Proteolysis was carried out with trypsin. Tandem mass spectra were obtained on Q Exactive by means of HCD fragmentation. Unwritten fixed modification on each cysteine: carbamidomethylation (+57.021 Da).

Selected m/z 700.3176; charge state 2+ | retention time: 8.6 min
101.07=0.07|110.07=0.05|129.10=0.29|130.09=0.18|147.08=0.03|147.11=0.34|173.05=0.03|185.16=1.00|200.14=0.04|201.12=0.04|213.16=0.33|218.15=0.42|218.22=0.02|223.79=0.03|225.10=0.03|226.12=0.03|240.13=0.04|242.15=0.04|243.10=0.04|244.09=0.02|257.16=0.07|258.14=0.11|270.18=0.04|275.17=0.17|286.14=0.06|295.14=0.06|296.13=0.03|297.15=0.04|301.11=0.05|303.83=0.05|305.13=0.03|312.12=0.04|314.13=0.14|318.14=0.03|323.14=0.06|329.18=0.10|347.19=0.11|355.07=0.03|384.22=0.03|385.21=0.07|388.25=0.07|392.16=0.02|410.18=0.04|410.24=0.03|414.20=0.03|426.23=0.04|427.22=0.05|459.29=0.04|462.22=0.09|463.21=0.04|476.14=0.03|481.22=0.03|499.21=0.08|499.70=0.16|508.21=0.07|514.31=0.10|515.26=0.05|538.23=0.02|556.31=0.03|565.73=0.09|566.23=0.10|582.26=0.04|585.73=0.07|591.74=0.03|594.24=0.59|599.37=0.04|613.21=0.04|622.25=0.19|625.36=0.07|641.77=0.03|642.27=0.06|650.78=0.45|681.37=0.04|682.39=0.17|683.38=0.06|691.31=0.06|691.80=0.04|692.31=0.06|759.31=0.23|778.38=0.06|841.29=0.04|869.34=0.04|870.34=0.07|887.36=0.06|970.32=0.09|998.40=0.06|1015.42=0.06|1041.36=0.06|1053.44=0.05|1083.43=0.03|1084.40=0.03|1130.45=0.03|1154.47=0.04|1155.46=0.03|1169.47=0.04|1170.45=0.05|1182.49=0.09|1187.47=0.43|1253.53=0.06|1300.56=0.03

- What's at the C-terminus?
  K, lysine.

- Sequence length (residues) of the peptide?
  12 residues long.

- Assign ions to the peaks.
  101.07  Q immonium
110.07  H immonium
129.10  y1-H2O
130.09  y1-NH3
147.11  y1
173.05  int. GD
185.16  a2
200.14  y2-H2O
201.12  y2-NH3
213.16  b2
218.15  y2
244.09  int. DQ
270.18  b3
286.14  int. LGD
301.11  int. GDQ
329.18  y3-H2O
347.19  y3
385.21  b4
414.20  int. LGDQ
462.22  y4
476.14  int. CDEA
499.21  y8-H2O^2
499.70  y8-NH3^2
508.21  y8^2
565.73  y9^2
566.23  y9^2 M+1
585.73  y10-NH3^2
591.74  b10^2
594.24  y10^2
622.25  y5
641.77  y11-H2O^2
642.27  y11-NH3^2
650.78  y11^2
691.31  p-H2O^2
691.80  p-NH3^2
759.31  y6
778.38  b7
869.34  y7-H2O
870.34  y7-NH3
887.36  y7
998.40  y8-NH3
1015.42  y8
1053.44  b9
1130.45  y9
1169.47  y10-H2O
1170.45  y10-NH3
1182.49  b10
1187.47  y10
1253.53  b11
1300.56  y11

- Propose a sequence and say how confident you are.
  VLGDQQHCDEAK, probability 99%

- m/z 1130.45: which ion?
  Assignment for m/z 1130.45: y9, i.e. the last 9 residues (DQQHCDEAK), charge 1+.

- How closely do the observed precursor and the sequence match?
  Against the calculated m/z of 700.3172, the error is +0.6 ppm.

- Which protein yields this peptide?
  Large ribosomal subunit protein uL1 (RPL10A, P62906), residues 67 to 78.

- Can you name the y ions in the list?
  y1, y2, y3, y4, y5, y6, y7, y8, y9, y10 and y11.